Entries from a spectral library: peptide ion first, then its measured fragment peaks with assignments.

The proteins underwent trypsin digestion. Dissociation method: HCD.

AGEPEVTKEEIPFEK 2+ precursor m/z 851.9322
129.066 : 8.7 = b2
129.102 : 16.0 = y1-H2O
130.086 : 7.7 = y1-NH3
147.113 : 18.6 = y1
174.160 : 5.0
175.107 : 5.0
185.092 : 7.2
187.071 : 5.4 = int. GE
199.107 : 10.0 = int. EP-CO
203.102 : 7.7
217.133 : 6.2 = int. PF-CO
223.107 : 8.4
227.102 : 34.8 = int. EP
240.134 : 4.2
245.128 : 8.4 = int. PF
251.102 : 4.7
258.108 : 13.0 = b3
258.144 : 15.3 = y2-H2O
276.155 : 22.7 = y2
286.139 : 8.7
326.170 : 18.9 = int. PEV
355.160 : 4.3 = b4
374.170 : 15.2 = int. PFE
387.186 : 9.9 = int. KEE
409.208 : 4.6
423.223 : 10.0 = y3
427.218 : 6.6 = int. PEVT
484.201 : 12.7 = b5
502.265 : 5.0 = y4-H2O
520.275 : 100.0 = y4
555.288 : 4.6
583.269 : 12.0 = b6
601.319 : 6.0
610.331 : 4.1 = y10++
633.360 : 10.3 = y5
649.850 : 9.6
650.344 : 5.7
684.322 : 5.8 = b7
700.382 : 5.1
714.372 : 5.7 = y12-H2O++
723.378 : 97.6 = y12++
762.400 : 6.0 = y6
772.418 : 11.9
774.384 : 11.5
778.894 : 8.1 = y13-H2O++
813.399 : 10.3
816.413 : 6.8 = y14++
842.925 : 8.0 = precursor-H2O++
886.462 : 8.3
891.444 : 14.1 = y7
926.481 : 23.3
941.455 : 5.7 = b9
974.494 : 8.5
1019.539 : 15.5 = y8
1070.498 : 21.5 = b10
1100.592 : 4.0
1120.586 : 32.9 = y9
1155.589 : 4.4 = a11
1183.582 : 29.1 = b11
1219.656 : 14.6 = y10
1298.694 : 22.7
1348.699 : 7.5 = y11
1427.713 : 4.6 = b13
1445.749 : 16.2 = y12
Probability correct: 0.99

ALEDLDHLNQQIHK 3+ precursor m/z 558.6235
129.102 : 7.5 = y1-H2O
130.086 : 3.6 = y1-NH3
147.113 : 6.1 = y1
156.077 : 4.0
157.133 : 100.0 = a2
185.128 : 29.2 = b2
201.123 : 1.9
215.138 : 5.4 = int. LE-CO
223.156 : 1.7 = int. HL-CO
227.066 : 2.4 = int. ED-H2O
243.133 : 4.1 = int. LE
245.075 : 4.6 = int. ED
251.149 : 2.4 = int. HL
253.093 : 2.6 = int. DH
266.161 : 7.4 = y2-H2O
284.171 : 26.7 = y2
358.161 : 1.8 = int. LED
366.176 : 2.0 = int. LDH
397.254 : 4.8 = y3
481.203 : 2.7 = int. DLDH
491.249 : 1.8
500.277 : 1.7
509.281 : 13.6 = y8++
515.292 : 1.8
525.315 : 3.2 = y4
534.945 : 2.1 = y13+++
566.794 : 7.5 = y9++
582.253 : 4.5
592.235 : 3.1
610.242 : 6.2
614.331 : 1.8 = y10-H2O++
623.336 : 10.7 = y10++
636.348 : 2.1 = y5-NH3
653.373 : 3.7 = y5
671.845 : 3.0 = y11-H2O++
672.328 : 9.3
680.850 : 24.2 = y11++
681.824 : 3.7
695.333 : 2.4
723.329 : 7.3
727.358 : 3.4
727.857 : 4.6
728.349 : 3.3
734.394 : 2.5
736.366 : 26.8 = y12-H2O++
745.372 : 62.8 = y12++
750.383 : 2.3 = y6-NH3
767.414 : 12.8 = y6
801.915 : 10.5 = y13++
836.392 : 2.0
837.381 : 2.4
880.500 : 10.1 = y7
947.424 : 2.5
964.455 : 2.1
965.430 : 3.9
1017.559 : 3.9 = y8
1075.479 : 2.1
1076.468 : 2.9
1077.519 : 2.9
1093.488 : 7.3
1132.585 : 3.4 = y9
1178.581 : 1.9
1188.555 : 2.9
1206.574 : 11.3
Probability correct: 0.99

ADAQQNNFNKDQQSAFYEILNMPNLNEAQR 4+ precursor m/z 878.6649
120.080 : 6.9 = immonium F
129.101 : 3.2
136.075 : 14.2 = immonium Y
175.118 : 3.7 = y1
187.070 : 3.7 = b2
212.102 : 7.7 = int. PN
228.134 : 9.5 = int. LN
244.165 : 5.2
258.106 : 4.5 = b3
275.134 : 3.4
283.143 : 3.5 = int. FY-CO
293.113 : 7.1 = int. YE
303.175 : 3.1 = y2
311.137 : 3.5 = int. FY
341.216 : 3.0 = int. ILN
368.154 : 3.8 = b4-H2O
374.213 : 5.9 = y3
386.166 : 3.5 = b4
406.196 : 3.4 = int. YEI
440.179 : 6.8 = int. FYE
462.728 : 5.2 = y8-NH3++
471.241 : 28.4 = y8++
514.220 : 3.2 = b5
536.762 : 6.0 = y9++
617.299 : 9.5 = y5
692.379 : 4.5
730.383 : 6.3 = y6
748.921 : 4.0
752.330 : 3.9
813.344 : 3.8
821.865 : 8.3 = b15-H2O++
830.870 : 7.3 = b15++
844.424 : 10.0 = y7
855.386 : 4.8
863.866 : 3.4
873.378 : 3.7
895.890 : 6.8 = b16-NH3++
904.403 : 8.5 = b16++
904.921 : 9.3
924.452 : 5.4 = y8-NH3
941.478 : 100.0 = y8
968.428 : 3.4
977.926 : 3.4
984.554 : 3.3
985.929 : 3.8 = b17++
986.425 : 8.0 = b17++ isotope
1041.943 : 3.7 = b18-NH3++
1042.431 : 7.5
1050.446 : 10.5 = b18++
1050.962 : 12.8
1072.515 : 9.7 = y9
1106.993 : 3.1 = b19++
1164.028 : 3.1
1186.554 : 15.3 = y10
1197.528 : 4.7
1212.533 : 3.5
1220.556 : 3.3 = b21++
1246.545 : 3.4 = b11
1286.581 : 3.5
1299.633 : 4.8 = y11
1310.616 : 3.2
1374.607 : 4.8 = b12
1502.638 : 3.7 = b13
1660.726 : 4.2 = b15
Probability correct: 0.99

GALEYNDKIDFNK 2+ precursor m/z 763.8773
120.080 : 10.0 = immonium F
129.065 : 11.1 = b2
129.102 : 65.1 = y1-H2O
130.086 : 16.8 = y1-NH3
136.075 : 18.2 = immonium Y
147.112 : 39.0 = y1
157.133 : 9.3 = int. AL-CO
174.160 : 9.1
185.128 : 6.8 = int. AL
197.128 : 19.7
215.138 : 21.5 = int. LE-CO
226.119 : 12.8
242.149 : 100.0 = b3
243.132 : 52.0 = int. LE
244.128 : 21.7 = y2-NH3
246.090 : 7.1
247.108 : 7.4
258.107 : 9.0
261.155 : 39.9 = y2
265.118 : 9.7
278.113 : 6.5 = int. YN
343.196 : 24.4 = a4
358.171 : 10.0 = int. NDK
371.191 : 46.1 = b4
408.223 : 40.3 = y3
472.247 : 8.2
489.236 : 7.4
497.251 : 6.5 = y8++
506.269 : 7.6
521.234 : 8.6 = int. YNDK
523.249 : 41.6 = y4
534.253 : 7.7 = b5
578.784 : 21.7 = y9++
586.279 : 7.8
619.310 : 8.8 = y5-NH3
634.305 : 22.2 = y10-H2O++
634.798 : 8.4 = y10-NH3++
636.334 : 37.1 = y5
643.305 : 21.1 = y10++
699.846 : 22.0 = y11++
733.348 : 10.6
735.365 : 8.3 = y12++
749.346 : 12.1
754.872 : 6.4 = precursor-H2O++
755.368 : 8.6 = precursor-NH3++
862.435 : 8.2 = y7-NH3
878.385 : 7.7
879.458 : 42.0 = y7
896.413 : 9.8
976.473 : 21.8 = y8-NH3
993.498 : 63.8 = y8
1004.494 : 10.0 = b9
1010.456 : 6.2
1119.530 : 18.5 = b10
1138.550 : 8.4 = y9-H2O
1139.533 : 24.8 = y9-NH3
1140.520 : 10.5
1156.560 : 91.2 = y9
1250.567 : 7.4
1266.606 : 9.4 = b11
1267.591 : 17.8 = y10-H2O
1285.602 : 50.0 = y10
1381.636 : 7.8
1398.678 : 10.8 = y11
Probability correct: 0.99